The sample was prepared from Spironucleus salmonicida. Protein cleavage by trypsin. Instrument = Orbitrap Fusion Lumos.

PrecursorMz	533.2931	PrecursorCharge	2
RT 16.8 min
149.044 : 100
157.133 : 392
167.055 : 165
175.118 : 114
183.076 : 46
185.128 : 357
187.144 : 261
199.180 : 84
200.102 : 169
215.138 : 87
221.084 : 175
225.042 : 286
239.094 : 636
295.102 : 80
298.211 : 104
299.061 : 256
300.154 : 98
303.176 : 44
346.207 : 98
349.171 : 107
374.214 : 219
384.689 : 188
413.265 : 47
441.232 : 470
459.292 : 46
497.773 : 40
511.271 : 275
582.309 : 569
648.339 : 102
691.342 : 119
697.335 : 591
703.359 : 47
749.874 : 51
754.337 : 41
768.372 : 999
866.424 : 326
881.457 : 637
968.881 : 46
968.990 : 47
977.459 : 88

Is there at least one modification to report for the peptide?
No, none.

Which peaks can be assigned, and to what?
  157.133 a2
  175.118 y1
  185.128 b2
  200.102 int(AQ)
  298.211 b3
  300.154 int(LAD)
  303.176 y2
  349.171 y6 2+
  374.214 y3
  384.689 y7 2+
  441.232 y8 2+
  497.773 y9 2+
  511.271 y4
  582.309 y5
  697.335 y6
  768.372 y7
  881.457 y8

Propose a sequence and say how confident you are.
ALLADAHAQR
Reliability: very strong
Other possibilities: none

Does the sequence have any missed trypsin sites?
None.